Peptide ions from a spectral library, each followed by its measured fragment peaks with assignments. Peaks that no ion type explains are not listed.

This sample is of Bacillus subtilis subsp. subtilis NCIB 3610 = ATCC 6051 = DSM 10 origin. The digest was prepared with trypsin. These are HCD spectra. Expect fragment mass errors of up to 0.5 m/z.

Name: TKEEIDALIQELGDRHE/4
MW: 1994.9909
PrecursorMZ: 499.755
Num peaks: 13
230.14 16 b2
441.20 18 y3
488.19 22 b4
492.40 46 y8(2+)
549.07 100 y9(2+)
605.21 17 y10(2+)
613.23 37 y5
716.27 17 b6
726.31 29 y6
787.36 31 b7
788.39 17 b7 isotope
855.37 29 y7
983.42 16 y8
Assignment confidence: almost certain, 99%